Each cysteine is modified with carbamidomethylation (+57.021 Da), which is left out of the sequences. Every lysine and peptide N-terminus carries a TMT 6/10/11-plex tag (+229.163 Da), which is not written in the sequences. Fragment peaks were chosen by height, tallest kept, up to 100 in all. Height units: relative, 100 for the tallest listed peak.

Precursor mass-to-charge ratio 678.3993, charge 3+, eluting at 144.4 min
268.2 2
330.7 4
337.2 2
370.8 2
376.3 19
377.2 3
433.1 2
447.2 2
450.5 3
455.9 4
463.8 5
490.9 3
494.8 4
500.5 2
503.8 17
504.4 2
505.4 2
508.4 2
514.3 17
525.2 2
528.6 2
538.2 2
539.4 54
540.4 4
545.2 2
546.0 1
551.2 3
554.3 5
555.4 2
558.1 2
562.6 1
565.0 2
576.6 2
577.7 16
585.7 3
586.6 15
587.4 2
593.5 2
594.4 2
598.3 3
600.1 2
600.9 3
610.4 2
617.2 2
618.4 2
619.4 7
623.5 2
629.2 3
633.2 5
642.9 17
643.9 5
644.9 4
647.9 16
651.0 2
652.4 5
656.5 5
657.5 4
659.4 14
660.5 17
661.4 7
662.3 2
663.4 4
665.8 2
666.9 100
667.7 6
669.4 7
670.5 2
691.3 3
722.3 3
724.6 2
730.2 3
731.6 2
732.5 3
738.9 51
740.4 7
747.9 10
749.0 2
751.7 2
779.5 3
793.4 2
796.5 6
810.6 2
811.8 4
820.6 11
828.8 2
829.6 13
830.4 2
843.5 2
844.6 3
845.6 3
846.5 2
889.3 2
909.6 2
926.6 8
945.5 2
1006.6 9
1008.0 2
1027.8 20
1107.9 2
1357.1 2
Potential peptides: {"SPALAAWTPLGSLYK": "secure"}
Molecular formula: C91[13C]8H155N19[15N]2O24
Calculated mass: 2032.1763 Da
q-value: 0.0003
From protein: Uncharacterized protein (PAPYR_10404, A0ABQ8U614)
Position in protein: 60-74
Organism: Paratrimastix pyriformis
Residues whose order the peaks leave open: S1-A5, A6-W7, P9-L10, G11-S12
Peaks accounted for: y1+ = 376.3 | y1+ isotope = 377.2 | b7++ = 463.8 | y7++ = 503.8 | b8++ = 514.3 | y2+ = 539.4 | y2+ isotope = 540.4 | b10++ = 619.4 | y3+ = 652.4 | b5+ = 669.4 | b5+ isotope = 670.5 | b13-H2O++ = 738.9 | b13++ = 747.9 | y5-NH3+ = 779.5 | y5+ = 796.5 | b14-H2O++ = 820.6 | b14++ = 829.6 | b7+ = 926.6 | y7+ = 1006.6

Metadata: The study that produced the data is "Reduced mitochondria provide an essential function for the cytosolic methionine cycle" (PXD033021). Material from Paratrimastix pyriformis was analysed. The sample: material: cells; tmt channels: differential centrifugation subcellular fractions (LOPIT). The proteins had been digested by trypsin. Fragmentation by CID; spectra measured on Orbitrap Fusion. The fragment scans are low resolution (about ±0.5 m/z).